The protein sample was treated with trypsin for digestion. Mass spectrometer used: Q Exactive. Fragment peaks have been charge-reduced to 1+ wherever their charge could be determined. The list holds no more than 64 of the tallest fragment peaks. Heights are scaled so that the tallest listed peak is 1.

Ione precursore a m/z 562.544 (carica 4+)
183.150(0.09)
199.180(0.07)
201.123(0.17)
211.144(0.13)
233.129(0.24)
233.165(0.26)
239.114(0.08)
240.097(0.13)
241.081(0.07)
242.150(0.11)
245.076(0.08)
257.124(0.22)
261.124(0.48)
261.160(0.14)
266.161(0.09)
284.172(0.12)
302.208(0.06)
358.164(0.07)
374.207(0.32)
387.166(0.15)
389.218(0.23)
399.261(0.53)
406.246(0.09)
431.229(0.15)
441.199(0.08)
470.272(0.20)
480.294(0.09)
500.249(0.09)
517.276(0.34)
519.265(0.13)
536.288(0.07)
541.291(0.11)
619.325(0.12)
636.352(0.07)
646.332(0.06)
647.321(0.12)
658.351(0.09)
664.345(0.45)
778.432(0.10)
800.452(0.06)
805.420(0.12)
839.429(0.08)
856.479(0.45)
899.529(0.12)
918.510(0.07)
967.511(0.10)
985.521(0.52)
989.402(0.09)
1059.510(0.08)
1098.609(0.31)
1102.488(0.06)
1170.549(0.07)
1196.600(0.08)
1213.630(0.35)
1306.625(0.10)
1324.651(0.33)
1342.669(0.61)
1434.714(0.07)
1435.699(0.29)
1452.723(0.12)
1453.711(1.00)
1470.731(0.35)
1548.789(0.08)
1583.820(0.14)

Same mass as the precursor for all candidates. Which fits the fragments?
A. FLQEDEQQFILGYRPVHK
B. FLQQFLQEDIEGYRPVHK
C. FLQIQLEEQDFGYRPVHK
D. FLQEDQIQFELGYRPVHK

B

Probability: 99%
Interpreted peaks: 233.165 a2, 242.150 internal-LQ, 245.076 internal-ED, 257.124 internal-QQ, 261.160 b2, 266.161 y2-H2O, 284.172 y2, 389.218 b3, 480.294 y4, 500.249 b4-NH3, 517.276 b4, 541.291 y9-NH3++, 636.352 a5, 646.332 b5-H2O, 647.321 b5-NH3, 664.345 b5, 856.479 y7, 967.511 y8-H2O, 985.521 y8, 1098.609 y9, 1196.600 y10-NH3, 1213.630 y10, 1342.669 y11, 1452.723 y12-H2O, 1453.711 y12-NH3, 1470.731 y12, 1583.820 y13